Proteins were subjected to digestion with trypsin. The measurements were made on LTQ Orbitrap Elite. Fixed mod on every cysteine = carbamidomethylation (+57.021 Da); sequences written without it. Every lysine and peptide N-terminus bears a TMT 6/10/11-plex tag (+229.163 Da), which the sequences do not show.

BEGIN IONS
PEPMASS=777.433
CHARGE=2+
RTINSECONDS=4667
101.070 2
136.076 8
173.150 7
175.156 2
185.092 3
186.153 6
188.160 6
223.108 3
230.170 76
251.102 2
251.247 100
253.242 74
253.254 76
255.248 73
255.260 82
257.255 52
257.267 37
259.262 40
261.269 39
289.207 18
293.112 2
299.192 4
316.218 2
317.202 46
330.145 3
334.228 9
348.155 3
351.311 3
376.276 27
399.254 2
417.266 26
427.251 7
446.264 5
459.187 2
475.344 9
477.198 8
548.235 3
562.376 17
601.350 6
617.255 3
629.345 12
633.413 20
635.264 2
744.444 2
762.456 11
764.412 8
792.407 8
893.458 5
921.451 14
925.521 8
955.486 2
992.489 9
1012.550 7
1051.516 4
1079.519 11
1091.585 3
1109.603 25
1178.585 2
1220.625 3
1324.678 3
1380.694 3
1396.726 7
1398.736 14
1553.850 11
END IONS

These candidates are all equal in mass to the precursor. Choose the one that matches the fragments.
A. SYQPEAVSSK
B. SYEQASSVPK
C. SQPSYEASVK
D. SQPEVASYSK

(C)
b and y ions matched: 3 for A, 3 for B, 15 for C and 5 for D.

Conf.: confident
Peak annotations:
cleaved tag: 230.170
b1: 317.202
y1: 376.276
a2: 417.266
y8: 1109.603
y4: 633.413
a1: 289.207
y3: 562.376
b6: 921.451
b4: 629.345
y5: 762.456
b8: 1079.519
precursor: 1553.850
y2: 475.344
b7: 992.489
b5: 792.407
a5: 764.412
imm Y: 136.076
PSYE internal: 477.198
y6: 925.521
b2-18: 427.251
y7: 1012.550
a4: 601.350
a6: 893.458
PSY-18 internal: 330.145
PSY internal: 348.155
y9-17: 1220.625
y8-18: 1091.585
PSYEA internal: 548.235
imm Q: 101.070
y5-18: 744.444
PSYEAS internal: 635.264
b9: 1178.585